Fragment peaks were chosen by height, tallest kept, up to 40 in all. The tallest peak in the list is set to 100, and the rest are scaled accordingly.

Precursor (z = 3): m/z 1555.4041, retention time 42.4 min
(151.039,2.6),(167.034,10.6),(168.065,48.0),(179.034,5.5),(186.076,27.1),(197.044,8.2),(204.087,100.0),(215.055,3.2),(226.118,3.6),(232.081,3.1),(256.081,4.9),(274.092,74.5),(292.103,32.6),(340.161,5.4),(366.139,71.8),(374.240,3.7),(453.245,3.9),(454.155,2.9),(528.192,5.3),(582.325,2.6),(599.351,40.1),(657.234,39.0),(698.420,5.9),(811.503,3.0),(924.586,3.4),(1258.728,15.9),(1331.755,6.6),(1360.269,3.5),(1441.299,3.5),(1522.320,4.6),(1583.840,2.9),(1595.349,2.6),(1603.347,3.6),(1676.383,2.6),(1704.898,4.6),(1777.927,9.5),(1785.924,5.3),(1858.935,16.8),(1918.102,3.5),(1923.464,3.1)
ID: VGQLQLSHN[+2350.8304]LSLVILVPQNLK (good, 90%)
Mods: an N-glycan of composition HexNAc4Hex5Fuc1NeuAc2 on N9; Elemental formula: C195H327N35O94; Calculated monoisotopic mass: 4663.1884 Da; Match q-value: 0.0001; Stretches of unproven order: V1-V13, P17-Q18, N19-K21
Peak labels: 168.065 = HexNAc-2H2O, 186.076 = HexNAc-H2O, 204.087 = HexNAc, 226.118 = internal PQ, 274.092 = NeuAc-H2O, 292.103 = NeuAc, 340.161 = internal PQN, 366.139 = HexHexNAc, 374.240 = y3, 453.245 = internal PQNL, 528.192 = Hex2HexNAc, 582.325 = y5-NH3, 599.351 = y5, 657.234 = HexHexNAcNeuAc, 698.420 = y6, 811.503 = y7, 924.586 = y8, 1258.728 = Y1(2+), 1331.755 = Y1+Fuc(2+), 1360.269 = Y2(2+), 1441.299 = Y3(2+), 1522.320 = Y4(2+), 1603.347 = Y5(2+)

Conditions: Digestion protease: trypsin. Precursors were fragmented using HCD.